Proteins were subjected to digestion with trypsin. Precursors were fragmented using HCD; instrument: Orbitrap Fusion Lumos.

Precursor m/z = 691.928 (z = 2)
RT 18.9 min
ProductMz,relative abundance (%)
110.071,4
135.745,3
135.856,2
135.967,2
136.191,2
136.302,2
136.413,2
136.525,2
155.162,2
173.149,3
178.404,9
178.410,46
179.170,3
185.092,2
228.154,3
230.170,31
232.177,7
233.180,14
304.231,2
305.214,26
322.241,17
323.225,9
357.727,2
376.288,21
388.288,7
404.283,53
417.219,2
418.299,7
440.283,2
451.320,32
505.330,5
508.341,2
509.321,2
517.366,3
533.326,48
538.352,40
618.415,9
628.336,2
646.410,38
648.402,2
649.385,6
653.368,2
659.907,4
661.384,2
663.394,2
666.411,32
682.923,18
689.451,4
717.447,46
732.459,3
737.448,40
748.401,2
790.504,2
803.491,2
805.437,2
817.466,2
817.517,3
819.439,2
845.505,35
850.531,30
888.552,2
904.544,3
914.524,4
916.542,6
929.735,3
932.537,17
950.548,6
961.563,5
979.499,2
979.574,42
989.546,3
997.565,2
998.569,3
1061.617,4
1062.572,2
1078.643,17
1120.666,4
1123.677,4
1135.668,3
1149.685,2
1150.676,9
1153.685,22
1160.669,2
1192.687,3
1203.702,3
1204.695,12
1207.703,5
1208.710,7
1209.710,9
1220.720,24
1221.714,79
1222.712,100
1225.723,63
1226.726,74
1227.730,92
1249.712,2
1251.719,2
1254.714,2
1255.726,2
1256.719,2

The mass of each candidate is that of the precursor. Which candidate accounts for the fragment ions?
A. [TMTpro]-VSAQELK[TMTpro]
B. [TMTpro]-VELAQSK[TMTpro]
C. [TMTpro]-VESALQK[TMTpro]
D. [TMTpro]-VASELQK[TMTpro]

The answer is B. Number of matched b and y ions: 5 for A, 12 for B, 6 for C and 4 for D.

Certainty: confident
Peaks accounted for:
404.283  b1
533.326  b2
717.447  b4
979.574  y6
737.448  y4
538.352  y2
646.410  b3
845.505  b5
666.411  y3
451.320  y1
850.531  y5
305.214  cleaved tag
376.288  a1
682.923  precursor-H2O^2
932.537  b6
618.415  a3
649.385  y3-NH3
505.330  a2
961.563  y6-H2O
914.524  b6-H2O
689.451  a4
904.544  a6
648.402  y3-H2O